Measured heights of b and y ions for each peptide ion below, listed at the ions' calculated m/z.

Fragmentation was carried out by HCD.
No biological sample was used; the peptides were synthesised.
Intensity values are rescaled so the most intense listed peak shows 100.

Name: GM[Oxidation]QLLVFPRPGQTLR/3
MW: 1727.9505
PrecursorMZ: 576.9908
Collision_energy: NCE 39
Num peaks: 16
175.119 66 y1
205.064 36 b2
288.203 6 y2
333.123 27 b3
414.246 5 y7++
446.207 6 b4
462.772 39 y8++
536.307 57 y9++
574.331 4 y5
585.841 68 y10++
642.383 100 y11++
671.383 48 y6
698.925 57 y12++
762.954 59 y13++
924.537 5 y8
1071.606 3 y9

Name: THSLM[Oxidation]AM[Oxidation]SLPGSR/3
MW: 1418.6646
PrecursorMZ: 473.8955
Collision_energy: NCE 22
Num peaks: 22
175.119 1 y1
208.616 13 y4++
239.114 3 b2
265.158 1 y5++
293.636 3 b5++
319.172 2 y3
329.155 4 b6++
382.192 2 y7++
402.673 15 b7++
416.225 100 y4
417.711 1 y8++
446.189 17 b8++
502.731 7 b9++
529.309 5 y5
586.265 5 b5
616.341 18 y6
657.302 13 b6
763.377 2 y7
804.338 4 b7
834.414 1 y8
891.370 15 b8
1004.454 3 b9

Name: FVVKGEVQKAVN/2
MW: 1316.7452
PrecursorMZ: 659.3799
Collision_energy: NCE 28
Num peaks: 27
133.061 5 y1
232.129 5 y2
247.144 60 b2
303.166 4 y3
346.213 17 b3
431.261 12 y4
444.253 2 b8++
474.307 5 b4
486.777 20 y9++
508.300 14 b9++
531.329 4 b5
536.311 43 y10++
543.819 80 b10++
559.320 6 y5
585.846 5 y11++
593.353 100 b11++
658.388 6 y6
660.372 12 b6
759.440 14 b7
787.431 3 y7
844.452 30 y8
887.499 23 b8
972.547 15 y9
1015.594 11 b9
1071.616 11 y10
1086.631 5 b10
1185.699 1 b11

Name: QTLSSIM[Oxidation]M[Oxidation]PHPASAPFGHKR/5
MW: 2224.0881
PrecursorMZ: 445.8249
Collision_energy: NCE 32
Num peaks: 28
175.119 43 y1
220.640 9 y3++
230.114 16 b2
249.151 6 y4++
303.214 8 y2
322.685 5 y5++
343.198 12 b3
356.530 21 y10+++
371.211 100 y6++
402.216 18 y11+++
406.730 4 y7++
434.567 7 y12+++
440.273 9 y3
450.246 16 y8++
485.764 12 y9++
497.294 57 y4
517.262 13 b5
532.591 13 y14+++
534.291 69 y10++
602.820 12 y11++
644.363 54 y5
651.347 22 y12++
707.329 8 b13++
741.415 79 y6
812.453 12 y7
899.485 24 y8
970.522 9 y9
1067.574 39 y10

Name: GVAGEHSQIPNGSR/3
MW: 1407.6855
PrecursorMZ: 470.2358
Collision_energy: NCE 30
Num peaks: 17
157.097 27 b2
175.119 8 y1
228.134 5 b3
265.638 23 y5++
319.172 6 y3
433.215 13 y4
498.254 17 y9++
530.268 93 y5
562.776 4 y10++
591.286 16 y11++
617.794 16 b13++
626.805 100 y12++
643.352 8 y6
766.348 18 b8
771.411 7 y7
858.443 22 y8
879.432 5 b9

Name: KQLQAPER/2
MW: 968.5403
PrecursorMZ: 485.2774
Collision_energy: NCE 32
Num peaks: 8
175.119 51 y1
257.161 9 b2
398.222 17 b7++
472.251 32 y4
600.310 36 y5
713.394 100 y6
795.436 7 b7
841.453 70 y7

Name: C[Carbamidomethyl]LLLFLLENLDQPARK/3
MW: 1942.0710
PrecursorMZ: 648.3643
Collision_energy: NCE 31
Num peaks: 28
147.113 5 y1
236.156 1 y4++
274.122 100 b2
303.214 4 y2
374.251 51 y3
387.206 80 b3
414.240 2 y7++
471.304 50 y4
500.290 10 b4
535.783 11 y9++
592.325 32 y10++
599.362 60 y5
647.359 16 b5
648.867 47 y11++
714.389 52 y6
722.401 72 y12++
760.443 11 b6
778.943 57 y13++
827.473 25 y7
835.485 63 y14++
873.527 3 b7
892.027 6 y15++
941.516 46 y8
1002.569 2 b8
1070.559 52 y9
1183.643 31 y10
1296.727 12 y11
1443.795 4 y12

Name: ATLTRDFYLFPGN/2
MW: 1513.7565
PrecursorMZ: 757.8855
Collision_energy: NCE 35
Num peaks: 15
133.061 11 y1
173.092 4 b2
190.082 18 y2
286.176 1 b3
287.135 100 y3
387.224 1 b4
434.203 9 y4
543.325 3 b5
615.301 1 y10++
658.352 8 b6
805.420 5 b7
968.484 16 b8
1081.568 19 b9
1228.636 14 b10
1382.710 1 b12

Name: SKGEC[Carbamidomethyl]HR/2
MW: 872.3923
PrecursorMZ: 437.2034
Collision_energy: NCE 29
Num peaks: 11
175.119 10 y1
216.134 12 b2
273.156 1 b3
312.178 3 y2
329.640 4 y5++
393.687 13 y6++
472.209 9 y3
562.229 1 b5
601.251 7 y4
658.273 100 y5
699.288 2 b6

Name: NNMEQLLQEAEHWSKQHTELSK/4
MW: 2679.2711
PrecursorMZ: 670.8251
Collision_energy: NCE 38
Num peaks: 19
147.113 78 y1
229.093 100 b2
234.145 52 y2
347.229 37 y3
360.134 22 b3
476.271 18 y4
577.319 41 y5
690.855 23 y11++
714.378 43 y6
755.376 23 y12++
790.894 21 y13++
842.437 21 y7
855.416 32 y14++
919.445 30 y15++
919.928 28 b15++
970.532 21 y8
975.987 65 y16++
1057.564 34 y9
1243.643 19 y10

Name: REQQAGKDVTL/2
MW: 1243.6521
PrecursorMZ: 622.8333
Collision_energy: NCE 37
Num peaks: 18
132.102 3 y1
233.150 21 y2
286.151 4 b2
307.156 1 b5++
335.667 1 b6++
399.714 2 b7++
414.210 7 b3
457.228 100 b8++
506.762 21 b9++
542.268 17 b4
557.286 4 b10++
575.340 1 y5
613.305 27 b5
632.361 1 y6
670.327 40 b6
798.422 20 b7
913.449 48 b8
1012.517 5 b9

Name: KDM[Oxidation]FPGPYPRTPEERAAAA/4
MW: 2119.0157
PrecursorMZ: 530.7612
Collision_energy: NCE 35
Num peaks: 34
161.092 4 y2
196.086 1 b3++
232.129 1 y3
244.129 3 b2
269.620 1 b4++
318.147 2 b5++
346.657 2 b6++
391.165 6 b3
395.184 1 b7++
407.706 1 y8++
458.230 1 y9++
459.267 2 y5
476.913 7 y13+++
528.271 4 y15+++
536.281 2 y10++
538.233 35 b4
577.293 1 y16+++
584.807 100 y11++
588.310 6 y6
603.292 1 b10++
606.626 1 b15+++
626.305 1 y17+++
653.984 3 b17+++
666.339 23 y12++
677.663 4 b18+++
692.307 25 b6
702.342 1 b12++
714.865 51 y13++
717.353 1 y7
743.376 23 y14++
791.902 4 y15++
814.405 2 y8
865.436 1 y16++
915.453 2 y9

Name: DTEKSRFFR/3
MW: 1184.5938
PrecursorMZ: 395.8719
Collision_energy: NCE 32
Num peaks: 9
175.119 63 y1
217.082 4 b2
313.182 3 y4++
322.187 8 y2
356.698 28 y5++
420.746 67 y6++
469.256 10 y3
485.267 100 y7++
535.791 29 y8++